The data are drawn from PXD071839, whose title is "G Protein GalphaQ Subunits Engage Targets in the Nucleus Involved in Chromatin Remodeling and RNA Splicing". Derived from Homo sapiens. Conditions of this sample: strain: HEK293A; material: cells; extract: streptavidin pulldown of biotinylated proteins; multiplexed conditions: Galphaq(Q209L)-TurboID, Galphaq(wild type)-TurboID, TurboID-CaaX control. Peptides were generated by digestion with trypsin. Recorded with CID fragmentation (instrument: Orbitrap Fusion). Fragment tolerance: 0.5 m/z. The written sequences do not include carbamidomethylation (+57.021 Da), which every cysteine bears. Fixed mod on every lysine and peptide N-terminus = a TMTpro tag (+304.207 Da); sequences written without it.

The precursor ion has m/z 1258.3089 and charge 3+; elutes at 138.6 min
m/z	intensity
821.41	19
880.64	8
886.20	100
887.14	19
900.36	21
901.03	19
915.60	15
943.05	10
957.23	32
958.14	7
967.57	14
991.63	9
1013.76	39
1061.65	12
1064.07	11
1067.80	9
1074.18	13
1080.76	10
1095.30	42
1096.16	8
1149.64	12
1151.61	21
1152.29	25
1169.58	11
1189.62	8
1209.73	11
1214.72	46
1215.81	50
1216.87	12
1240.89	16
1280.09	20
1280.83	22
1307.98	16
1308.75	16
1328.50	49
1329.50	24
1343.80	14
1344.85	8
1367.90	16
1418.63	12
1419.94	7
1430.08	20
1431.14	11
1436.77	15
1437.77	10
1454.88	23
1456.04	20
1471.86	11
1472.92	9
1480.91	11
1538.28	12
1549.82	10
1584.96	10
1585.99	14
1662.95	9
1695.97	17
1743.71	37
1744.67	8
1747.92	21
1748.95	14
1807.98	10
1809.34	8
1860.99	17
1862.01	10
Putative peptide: NMVVNQAQSCPEHIIYIQEPSDVVNSLDLR
Probability correct: 99%
Calculated monoisotopic mass: 3771.8885 Da | Precursor mass error: +4.3 ppm | Share of listed intensity explained: 52% | Backbone bonds with an ion: 15 of 29 | Source protein: Integrin alpha-2 (ITGA2, P17301) | Stretches of unproven order: N1-A7, S9-C10, P11-E12, S21-D22, V23-N25, S26-D28, L29-R30
Peak identities: 1215.81: b18^2+; 1328.50: b20^2+; 1214.72: y11; 1095.30: b16^2+; 1013.76: b15^2+; 1743.71: b28^2+; 957.23: b14^2+; 1747.92: y15; 900.36: b13^2+; 1151.61: b17^2+; 1430.08: b22^2+; 1280.09: b19^2+; 1860.99: y16; 915.60: y8; 1436.77: b10; 1585.99: b25^2+; 1748.95: y15 isotope; 1343.80: y12; 1061.65: b7; 1418.63: b10-H2O; 1169.58: y20^2+; 1471.86: y13; 1862.01: y16 isotope; 1584.96: y14; 1437.77: b10 isotope; 1662.95: b12; 1472.92: y13 isotope; 1189.62: b8; 1344.85: y12 isotope; 1419.94: b10-NH3